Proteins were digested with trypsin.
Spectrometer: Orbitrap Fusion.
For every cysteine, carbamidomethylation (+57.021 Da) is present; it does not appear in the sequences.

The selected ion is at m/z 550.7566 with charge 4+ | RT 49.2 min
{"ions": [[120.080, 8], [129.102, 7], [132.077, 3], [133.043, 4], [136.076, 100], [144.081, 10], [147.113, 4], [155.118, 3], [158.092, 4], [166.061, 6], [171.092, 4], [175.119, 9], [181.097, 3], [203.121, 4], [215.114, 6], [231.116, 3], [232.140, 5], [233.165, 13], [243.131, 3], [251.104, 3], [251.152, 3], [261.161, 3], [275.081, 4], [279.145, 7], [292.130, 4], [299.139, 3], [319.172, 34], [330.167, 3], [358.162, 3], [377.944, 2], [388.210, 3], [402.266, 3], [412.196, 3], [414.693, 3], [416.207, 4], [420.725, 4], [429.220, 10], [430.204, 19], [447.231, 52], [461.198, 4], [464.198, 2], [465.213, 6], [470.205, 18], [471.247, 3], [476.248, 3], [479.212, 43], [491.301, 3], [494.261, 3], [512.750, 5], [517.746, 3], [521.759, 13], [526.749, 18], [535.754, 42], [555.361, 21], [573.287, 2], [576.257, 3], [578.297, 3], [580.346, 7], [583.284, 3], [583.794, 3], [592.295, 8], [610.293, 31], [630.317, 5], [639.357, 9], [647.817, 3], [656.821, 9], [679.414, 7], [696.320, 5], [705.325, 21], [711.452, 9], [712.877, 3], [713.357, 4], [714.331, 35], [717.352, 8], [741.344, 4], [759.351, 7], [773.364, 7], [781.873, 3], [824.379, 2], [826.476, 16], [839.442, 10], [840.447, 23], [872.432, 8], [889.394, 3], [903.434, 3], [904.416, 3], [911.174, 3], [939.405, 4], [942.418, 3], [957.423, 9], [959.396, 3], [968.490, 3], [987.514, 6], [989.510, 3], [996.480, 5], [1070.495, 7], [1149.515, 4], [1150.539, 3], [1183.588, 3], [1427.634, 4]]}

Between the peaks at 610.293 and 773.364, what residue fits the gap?
Difference 163.071, in line with tyrosine (Y) (residue mass 163.063).

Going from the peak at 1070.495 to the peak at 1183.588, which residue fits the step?
They sit 113.093 apart, and that matches leucine or isoleucine (L/I) (residue mass 113.084).

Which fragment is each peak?
| m/z | ion |
|---|---|
| 136.076 | Y immonium |
| 158.092 | y1-NH3 |
| 166.061 | b1 |
| 175.119 | y1 |
| 215.114 | y2-NH3 |
| 232.140 | y2 |
| 251.152 | a2 |
| 279.145 | b2 |
| 292.130 | int YQ |
| 319.172 | y3 |
| 330.167 | int SEL |
| 358.162 | int LED |
| 388.210 | a3 |
| 414.693 | b7^2 |
| 416.207 | b3 |
| 429.220 | y4-H2O |
| 430.204 | y4-NH3 |
| 447.231 | y4 |
| 470.205 | b8-H2O^2 |
| 471.247 | int LLED |
| 479.212 | b8^2 |
| 526.749 | b9-H2O^2 |
| 535.754 | b9^2 |
| 583.284 | b10-H2O^2 |
| 592.295 | b10^2 |
| 610.293 | y5 |
| 647.817 | b11-H2O^2 |
| 656.821 | b11^2 |
| 705.325 | b12-H2O^2 |
| 714.331 | b12^2 |
| 741.344 | b6 |
| 773.364 | y6 |
| 939.405 | b8-H2O |
| 957.423 | b8 |
| 1070.495 | b9 |
| 1183.588 | b10 |

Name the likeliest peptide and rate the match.
[Formyl]-HLHSTHSELLEDYYQSGR 85%

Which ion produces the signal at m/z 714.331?
m/z 714.331 is b12^2: the first 12 residues (HLHSTHSELLED), charge 2+.

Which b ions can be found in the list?
b1, b2, b3, b6, b7, b8, b9, b10, b11 and b12.